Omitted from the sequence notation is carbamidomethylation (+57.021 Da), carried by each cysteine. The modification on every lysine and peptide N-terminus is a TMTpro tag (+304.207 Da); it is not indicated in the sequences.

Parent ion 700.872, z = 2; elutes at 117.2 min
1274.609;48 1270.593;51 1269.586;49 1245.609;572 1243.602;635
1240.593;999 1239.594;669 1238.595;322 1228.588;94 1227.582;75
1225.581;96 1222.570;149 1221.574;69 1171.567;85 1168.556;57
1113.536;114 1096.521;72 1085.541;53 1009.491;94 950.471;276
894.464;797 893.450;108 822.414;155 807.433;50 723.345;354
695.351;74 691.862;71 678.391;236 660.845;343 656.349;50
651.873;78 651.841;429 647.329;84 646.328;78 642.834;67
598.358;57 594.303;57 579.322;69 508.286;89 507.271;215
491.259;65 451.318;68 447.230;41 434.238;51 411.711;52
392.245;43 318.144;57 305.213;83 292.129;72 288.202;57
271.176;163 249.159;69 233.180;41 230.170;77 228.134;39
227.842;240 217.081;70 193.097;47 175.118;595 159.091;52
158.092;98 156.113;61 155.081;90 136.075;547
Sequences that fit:
#1 SDSEVAGYIR | almost certain
PTMs: only the fixed ones; Elemental formula: C54[13C]7H98N14[15N]2O21; Calculated monoisotopic mass: 1399.7268 Da; Intensity explained: 43%; Backbone bonds with an ion: 9 of 9; Residues whose order the peaks leave open: none
What each peak is: y8 894.464, y1 175.118, imm. Y 136.075, b4 723.345, b7 950.471, y6 678.391, b2 507.271, y2-NH3 271.176, b5 822.414, b8 1113.536, b6 893.450, y1-NH3 158.092, y9 1009.491, y4 508.286, cleaved tag 305.213, a4 695.351, int AGY 292.129, parent-H2O++ 691.862, y5 579.322, y4-NH3 491.259, y2 288.202, b3 594.303, a8 1085.541, y3-NH3 434.238, y7 807.433, b1 392.245, int VAG 228.134

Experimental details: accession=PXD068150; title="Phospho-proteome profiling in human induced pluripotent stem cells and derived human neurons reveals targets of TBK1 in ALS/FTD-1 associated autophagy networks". The sample was sourced from Homo sapiens. Sample details: method: TMTpro 18-plex, Orbitrap HCD MS2. The sample was digested using trypsin. The data were collected using HCD fragmentation.